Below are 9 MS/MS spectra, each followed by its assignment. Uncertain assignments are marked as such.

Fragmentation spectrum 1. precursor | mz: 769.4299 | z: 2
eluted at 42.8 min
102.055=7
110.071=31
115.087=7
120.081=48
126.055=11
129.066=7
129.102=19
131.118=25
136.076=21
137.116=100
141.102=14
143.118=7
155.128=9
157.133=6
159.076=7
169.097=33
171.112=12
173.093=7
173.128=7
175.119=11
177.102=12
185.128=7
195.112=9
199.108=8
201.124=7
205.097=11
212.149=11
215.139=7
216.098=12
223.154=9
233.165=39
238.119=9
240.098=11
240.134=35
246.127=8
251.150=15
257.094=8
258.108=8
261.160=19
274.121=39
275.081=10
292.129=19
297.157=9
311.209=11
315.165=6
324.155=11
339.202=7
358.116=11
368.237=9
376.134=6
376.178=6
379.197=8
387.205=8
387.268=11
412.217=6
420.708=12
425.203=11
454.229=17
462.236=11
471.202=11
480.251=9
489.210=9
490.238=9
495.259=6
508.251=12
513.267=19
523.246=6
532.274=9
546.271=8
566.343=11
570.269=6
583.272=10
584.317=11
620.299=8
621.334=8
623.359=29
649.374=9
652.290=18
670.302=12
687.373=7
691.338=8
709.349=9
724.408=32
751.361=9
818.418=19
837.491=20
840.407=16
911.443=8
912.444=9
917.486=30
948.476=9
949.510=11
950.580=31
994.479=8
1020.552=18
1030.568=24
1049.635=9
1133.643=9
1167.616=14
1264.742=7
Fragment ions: 155.13 is y(1), 212.15 is y(2), 368.24 is y(4), 566.34 is y(6), 623.36 is y(7), 724.41 is y(8), 837.49 is y(9), 950.58 is y(10), 1049.64 is y(11), 1264.74 is y(13), 274.12 is b(2), 489.21 is b(4), 137.12 is y(1)-H2O, 471.20 is b(4)-H2O, 570.27 is b(5)-H2O, 246.13 is a(2)
Possible identities: {"LC[Carbamidomethyl]NTVLITGPTGVGK[Label:13C(6)15N(2)]": 0.99}

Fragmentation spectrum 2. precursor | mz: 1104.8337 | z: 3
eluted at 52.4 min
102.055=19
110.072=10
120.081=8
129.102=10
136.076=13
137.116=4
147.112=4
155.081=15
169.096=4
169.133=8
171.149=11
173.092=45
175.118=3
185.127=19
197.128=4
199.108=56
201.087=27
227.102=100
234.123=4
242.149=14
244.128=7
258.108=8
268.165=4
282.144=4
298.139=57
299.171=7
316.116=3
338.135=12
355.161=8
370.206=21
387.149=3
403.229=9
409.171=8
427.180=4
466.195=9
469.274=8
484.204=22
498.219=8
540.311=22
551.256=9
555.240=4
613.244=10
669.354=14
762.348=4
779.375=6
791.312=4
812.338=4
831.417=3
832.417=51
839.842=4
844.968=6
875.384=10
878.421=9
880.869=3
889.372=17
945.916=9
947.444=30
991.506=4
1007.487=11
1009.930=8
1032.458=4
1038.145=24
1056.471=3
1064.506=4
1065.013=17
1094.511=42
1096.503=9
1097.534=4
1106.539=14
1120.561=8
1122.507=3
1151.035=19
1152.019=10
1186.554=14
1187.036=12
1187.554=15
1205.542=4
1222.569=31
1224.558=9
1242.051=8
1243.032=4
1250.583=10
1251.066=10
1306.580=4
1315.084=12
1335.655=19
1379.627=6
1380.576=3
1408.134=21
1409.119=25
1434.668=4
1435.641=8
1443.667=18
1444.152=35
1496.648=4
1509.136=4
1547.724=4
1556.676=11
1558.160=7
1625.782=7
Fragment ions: 185.13 is y(1), 299.17 is y(2), 370.21 is y(3), 469.27 is y(4), 540.31 is y(5), 669.35 is y(6), 832.42 is y(7), 947.44 is y(8), 1094.51 is y(9), 1222.57 is y(10), 1335.66 is y(11), 1007.49 is y(18)++, 1065.01 is y(19)++, 1151.04 is y(21)++, 1186.55 is y(22)++, 1250.58 is y(23)++, 1379.63 is y(25)++, 1408.13 is y(26)++, 201.09 is b(2), 298.14 is b(3), 427.18 is b(4), 498.22 is b(5), 555.24 is b(6), 282.14 is y(2)-NH3, 1205.54 is y(10)-NH3, 1306.58 is y(24)-NH3++, 409.17 is b(4)-H2O, 173.09 is a(2), 155.08 is GP internal, 169.13 is PV-CO internal, 197.13 is PV internal, 199.11 is EP-CO internal, 227.10 is EP internal, 242.15 is LQ internal, 258.11 is EQ internal, 316.12 is GEE internal, 355.16 is PEAG internal, 387.15 is EEQ internal, 484.20 is DR[Label:13C(6)15N(4)]DS internal, 613.24 is PEAGEE internal, 102.06 is immonium E, 120.08 is immonium F, 136.08 is immonium Y
Possible identities: {"AEPEAGEEQAGDDR[Label:13C(6)15N(4)]DSGGPVLQFDYEAVANR[Label:13C(6)15N(4)]": 0.99}

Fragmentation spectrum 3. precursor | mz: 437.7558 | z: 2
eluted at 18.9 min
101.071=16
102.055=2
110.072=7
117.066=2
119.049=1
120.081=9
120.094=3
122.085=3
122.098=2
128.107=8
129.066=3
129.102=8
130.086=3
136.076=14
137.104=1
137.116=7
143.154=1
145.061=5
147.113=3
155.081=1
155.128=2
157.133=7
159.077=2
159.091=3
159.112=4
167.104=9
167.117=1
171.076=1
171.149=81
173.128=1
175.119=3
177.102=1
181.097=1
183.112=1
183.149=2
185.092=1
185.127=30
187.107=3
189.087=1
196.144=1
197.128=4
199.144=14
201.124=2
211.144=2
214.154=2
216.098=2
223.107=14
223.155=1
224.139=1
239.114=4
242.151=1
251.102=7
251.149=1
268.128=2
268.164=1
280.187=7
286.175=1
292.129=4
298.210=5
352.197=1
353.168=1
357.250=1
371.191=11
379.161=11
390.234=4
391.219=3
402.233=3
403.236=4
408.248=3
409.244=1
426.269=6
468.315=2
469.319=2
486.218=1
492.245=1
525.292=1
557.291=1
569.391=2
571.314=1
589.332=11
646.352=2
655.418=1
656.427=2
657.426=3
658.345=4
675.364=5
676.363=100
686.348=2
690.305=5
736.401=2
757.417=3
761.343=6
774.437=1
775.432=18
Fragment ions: 185.13 is y(1), 298.21 is y(2), 426.27 is y(3), 589.33 is y(4), 676.36 is y(5), 775.43 is y(6), 199.14 is b(2), 286.18 is b(3), 167.12 is y(1)-H2O, 409.24 is y(3)-NH3, 757.42 is y(6)-H2O, 268.16 is b(3)-H2O, 171.15 is a(2), 159.11 is VS-CO internal, 187.11 is VS internal, 214.15 is QI-CO internal, 223.11 is SY-CO internal, 242.15 is QI internal, 251.10 is SY internal, 292.13 is YQ internal, 379.16 is SYQ internal, 492.25 is SYQI internal, 101.07 is immonium Q, 136.08 is immonium Y
Possible identities: {"VVSYQIR[Label:13C(6)15N(4)]": 0.99}

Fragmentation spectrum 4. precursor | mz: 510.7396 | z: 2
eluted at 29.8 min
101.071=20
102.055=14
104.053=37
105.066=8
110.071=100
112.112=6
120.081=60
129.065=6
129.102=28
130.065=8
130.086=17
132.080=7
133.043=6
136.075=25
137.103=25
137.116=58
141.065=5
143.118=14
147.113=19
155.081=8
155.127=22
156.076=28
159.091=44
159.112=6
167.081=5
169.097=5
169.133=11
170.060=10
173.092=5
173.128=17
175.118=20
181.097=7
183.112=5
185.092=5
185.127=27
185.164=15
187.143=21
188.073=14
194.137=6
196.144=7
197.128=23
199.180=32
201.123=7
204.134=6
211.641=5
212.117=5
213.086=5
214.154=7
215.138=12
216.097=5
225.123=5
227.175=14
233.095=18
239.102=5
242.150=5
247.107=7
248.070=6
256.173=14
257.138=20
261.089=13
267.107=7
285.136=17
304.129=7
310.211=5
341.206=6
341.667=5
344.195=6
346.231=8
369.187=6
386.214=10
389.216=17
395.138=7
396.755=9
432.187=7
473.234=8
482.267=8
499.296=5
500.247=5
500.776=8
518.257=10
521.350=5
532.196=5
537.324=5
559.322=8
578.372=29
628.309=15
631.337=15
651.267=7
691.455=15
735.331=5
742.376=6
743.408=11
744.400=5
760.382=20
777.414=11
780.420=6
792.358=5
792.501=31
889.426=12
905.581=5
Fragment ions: 185.13 is y(1), 389.22 is y(3), 518.26 is y(4), 631.34 is y(5), 760.38 is y(6), 889.43 is y(7), 261.09 is b(2), 500.25 is y(4)-H2O, 742.38 is y(6)-H2O, 233.10 is a(2), 102.06 is immonium E, 104.05 is immonium M, 120.08 is immonium F
Possible identities: {"MEEIEGFR[Label:13C(6)15N(4)]": 0.90}

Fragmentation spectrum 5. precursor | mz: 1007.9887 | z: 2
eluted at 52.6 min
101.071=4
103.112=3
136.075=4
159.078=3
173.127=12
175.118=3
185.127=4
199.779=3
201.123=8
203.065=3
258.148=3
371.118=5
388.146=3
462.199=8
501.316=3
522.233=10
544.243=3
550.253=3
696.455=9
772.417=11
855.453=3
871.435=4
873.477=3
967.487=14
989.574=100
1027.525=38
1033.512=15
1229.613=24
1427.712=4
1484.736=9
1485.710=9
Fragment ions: 185.13 is y(1), 772.42 is y(6), 873.48 is y(7), 1033.51 is y(8), 1229.61 is y(10), 1427.71 is y(12), 1484.74 is y(13), 201.12 is b(2), 855.45 is y(7)-H2O, 173.13 is a(2), 388.15 is DSQG internal, 101.07 is immonium Q
Possible identities: {"TVDSQGPTPVC[Carbamidomethyl]TPTFLER[Label:13C(6)15N(4)]": 0.90}

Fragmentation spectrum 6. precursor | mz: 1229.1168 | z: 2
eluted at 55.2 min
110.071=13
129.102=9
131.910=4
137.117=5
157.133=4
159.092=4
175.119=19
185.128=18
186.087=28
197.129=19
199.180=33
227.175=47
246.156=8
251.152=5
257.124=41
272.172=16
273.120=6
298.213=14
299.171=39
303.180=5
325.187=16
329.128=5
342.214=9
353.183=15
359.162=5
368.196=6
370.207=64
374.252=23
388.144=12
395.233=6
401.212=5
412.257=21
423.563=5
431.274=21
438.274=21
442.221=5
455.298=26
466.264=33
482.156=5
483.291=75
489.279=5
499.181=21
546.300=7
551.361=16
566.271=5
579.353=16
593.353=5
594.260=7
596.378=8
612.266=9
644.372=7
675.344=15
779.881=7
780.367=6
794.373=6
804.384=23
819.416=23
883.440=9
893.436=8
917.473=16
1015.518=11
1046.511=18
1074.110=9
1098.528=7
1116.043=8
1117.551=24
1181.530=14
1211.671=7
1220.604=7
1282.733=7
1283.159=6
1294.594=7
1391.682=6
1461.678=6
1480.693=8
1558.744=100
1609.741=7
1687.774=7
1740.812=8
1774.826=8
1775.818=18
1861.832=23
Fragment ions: 175.12 is y(1), 246.16 is y(2), 374.25 is y(3), 546.30 is y(4), 675.34 is y(5), 804.38 is y(6), 917.47 is y(7), 1046.51 is y(8), 1117.55 is y(9), 1461.68 is y(12), 1558.74 is y(13), 779.88 is y(13)++, 1687.77 is y(14), 1774.83 is y(15), 1861.83 is y(16), 1116.04 is y(20)++, 227.18 is b(2), 298.21 is b(3), 412.26 is b(4), 483.29 is b(5), 596.38 is b(6), 395.23 is b(4)-NH3, 466.26 is b(5)-NH3, 579.35 is b(6)-NH3, 199.18 is a(2), 455.30 is a(5), 1220.60 is p-NH3++, 157.13 is IA-CO internal, 185.13 is IA internal, 186.09 is AN internal, 257.12 is ANA internal, 299.17 is IAN internal, 329.13 is PAC[Carbamidomethyl] internal, 370.21 is IANA internal
Possible identities: {"IIANALSSEPAC[Carbamidomethyl]LAEIEED[Carbamidomethyl]KAR": 0.30, "IIANALSSEPAC[Carbamidomethyl]LAEIEE[Carbamidomethyl]DKAR": 0.25, "IIANALSSEPAC[Carbamidomethyl]LAEIEEDK[Carbamidomethyl]AR": 0.15}
The peaks do not settle the modification site.

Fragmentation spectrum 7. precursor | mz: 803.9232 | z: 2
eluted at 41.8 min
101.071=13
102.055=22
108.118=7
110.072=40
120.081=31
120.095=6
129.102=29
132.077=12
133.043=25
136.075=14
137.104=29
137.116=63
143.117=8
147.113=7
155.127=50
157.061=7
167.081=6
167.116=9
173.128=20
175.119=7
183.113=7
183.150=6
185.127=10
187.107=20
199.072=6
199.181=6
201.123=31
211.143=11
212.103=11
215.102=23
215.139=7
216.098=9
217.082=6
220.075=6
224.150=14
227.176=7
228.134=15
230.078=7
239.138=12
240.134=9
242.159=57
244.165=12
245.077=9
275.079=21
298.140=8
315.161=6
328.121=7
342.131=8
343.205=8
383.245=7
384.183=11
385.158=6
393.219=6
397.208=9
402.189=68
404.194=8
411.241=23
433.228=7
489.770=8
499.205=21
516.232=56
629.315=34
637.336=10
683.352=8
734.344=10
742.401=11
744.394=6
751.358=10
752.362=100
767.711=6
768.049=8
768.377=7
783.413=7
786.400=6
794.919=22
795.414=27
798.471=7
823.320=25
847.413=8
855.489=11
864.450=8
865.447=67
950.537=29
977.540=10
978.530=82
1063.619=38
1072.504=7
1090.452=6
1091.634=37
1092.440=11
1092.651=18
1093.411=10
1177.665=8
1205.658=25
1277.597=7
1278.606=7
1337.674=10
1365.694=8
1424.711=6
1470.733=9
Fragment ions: 155.13 is y(1), 242.16 is y(2), 402.19 is y(3), 516.23 is y(4), 629.32 is y(5), 742.40 is y(6), 855.49 is y(7), 411.24 is b(3), 637.34 is b(5), 752.36 is b(6), 865.45 is b(7), 433.23 is b(7)++, 978.53 is b(8), 489.77 is b(8)++, 1205.66 is b(10), 1365.69 is b(11), 683.35 is b(11)++, 137.12 is y(1)-H2O, 224.15 is y(2)-H2O, 384.18 is y(3)-H2O, 499.21 is y(4)-NH3, 383.25 is a(3), 950.54 is a(8), 1177.67 is a(10), 794.92 is p-H2O++, 795.41 is p-NH3++, 199.18 is II-CO internal, 217.08 is ED-CO internal, 227.18 is II internal, 228.13 is IN internal, 245.08 is ED internal, 275.08 is NC[Carbamidomethyl] internal, 342.13 is PED internal, 102.06 is immonium E, 133.04 is immonium C(cam)
Possible identities: {"R[Label:13C(6)15N(4)]IMPEDIIINC[Carbamidomethyl]SK[Label:13C(6)15N(2)]": 0.99}

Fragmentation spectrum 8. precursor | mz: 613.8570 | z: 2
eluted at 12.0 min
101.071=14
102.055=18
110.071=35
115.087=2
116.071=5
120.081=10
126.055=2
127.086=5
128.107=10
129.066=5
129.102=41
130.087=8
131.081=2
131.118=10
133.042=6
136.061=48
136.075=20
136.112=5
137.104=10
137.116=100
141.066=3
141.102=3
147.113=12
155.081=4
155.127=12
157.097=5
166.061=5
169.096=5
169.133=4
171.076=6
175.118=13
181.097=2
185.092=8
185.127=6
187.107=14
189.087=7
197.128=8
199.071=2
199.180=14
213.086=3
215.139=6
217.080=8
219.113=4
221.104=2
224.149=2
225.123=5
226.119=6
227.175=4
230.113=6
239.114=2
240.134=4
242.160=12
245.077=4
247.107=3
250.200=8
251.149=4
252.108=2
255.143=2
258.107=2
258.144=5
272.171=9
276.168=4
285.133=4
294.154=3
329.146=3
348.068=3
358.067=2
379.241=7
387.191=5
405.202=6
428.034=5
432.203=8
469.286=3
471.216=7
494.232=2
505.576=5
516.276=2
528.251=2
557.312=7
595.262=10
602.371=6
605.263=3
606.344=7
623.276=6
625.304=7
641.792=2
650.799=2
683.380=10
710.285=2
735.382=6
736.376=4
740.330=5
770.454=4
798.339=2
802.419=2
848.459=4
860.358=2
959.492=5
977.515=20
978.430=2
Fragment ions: 155.13 is y(1), 242.16 is y(2), 469.29 is y(4), 606.34 is y(5), 735.38 is y(6), 848.46 is y(7), 977.52 is y(8), 557.31 is y(9)++, 250.20 is b(2), 379.24 is b(3), 137.12 is y(1)-H2O, 224.15 is y(2)-H2O, 959.49 is y(8)-H2O, 102.06 is immonium E, 110.07 is immonium H
Possible identities: {"LK[Label:13C(6)15N(2)]EIEHNLSK[Label:13C(6)15N(2)]": 0.95}

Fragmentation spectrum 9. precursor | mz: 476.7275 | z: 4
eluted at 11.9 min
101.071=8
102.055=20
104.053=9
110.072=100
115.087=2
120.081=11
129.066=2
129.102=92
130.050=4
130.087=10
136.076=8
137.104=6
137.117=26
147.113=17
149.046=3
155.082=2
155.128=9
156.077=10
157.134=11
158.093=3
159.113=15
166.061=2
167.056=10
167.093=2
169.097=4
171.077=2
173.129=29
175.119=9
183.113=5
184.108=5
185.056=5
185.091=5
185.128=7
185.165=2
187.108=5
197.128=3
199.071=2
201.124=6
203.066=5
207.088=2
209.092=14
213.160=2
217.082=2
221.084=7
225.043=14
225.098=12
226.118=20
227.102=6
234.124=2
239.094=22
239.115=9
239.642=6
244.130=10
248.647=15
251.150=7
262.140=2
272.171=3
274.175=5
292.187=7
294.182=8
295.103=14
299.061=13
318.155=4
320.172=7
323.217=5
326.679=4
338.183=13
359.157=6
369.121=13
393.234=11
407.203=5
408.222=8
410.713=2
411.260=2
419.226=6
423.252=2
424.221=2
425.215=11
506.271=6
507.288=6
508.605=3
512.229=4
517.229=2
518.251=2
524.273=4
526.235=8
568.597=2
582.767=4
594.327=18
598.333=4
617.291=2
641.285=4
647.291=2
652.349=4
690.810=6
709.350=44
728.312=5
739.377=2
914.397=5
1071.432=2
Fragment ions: 155.13 is y(1), 292.19 is y(2), 393.23 is y(3), 582.77 is y(9)++, 647.29 is y(10)++, 568.60 is y(14)+++, 201.12 is b(2), 338.18 is b(3), 425.22 is b(4), 524.27 is b(5), 518.25 is b(9)++, 690.81 is b(12)++, 137.12 is y(1)-H2O, 274.18 is y(2)-H2O, 318.16 is y(5)-H2O++, 183.11 is b(2)-H2O, 320.17 is b(3)-H2O, 407.20 is b(4)-H2O, 506.27 is b(5)-H2O, 617.29 is b(11)-H2O++, 173.13 is a(2), 102.06 is immonium E, 104.05 is immonium M, 110.07 is immonium H
Possible identities: {"SLHSVSEER[Label:13C(6)15N(4)]TDEMTHK[Label:13C(6)15N(2)]": 0.95}

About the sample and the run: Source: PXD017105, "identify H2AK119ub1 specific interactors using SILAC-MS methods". Organism of origin: Homo sapiens. Experimental condition: strain: HEK293T; material: nuclear extract pull-down; extract: mononucleosome pull-down, in-gel digest; bait: H2AK119ub1 mononucleosome and unmodified H2A mononucleosome mixed. The protein sample was treated with trypsin for digestion. The measurements used Q Exactive as the mass spectrometer and HCD for fragmentation.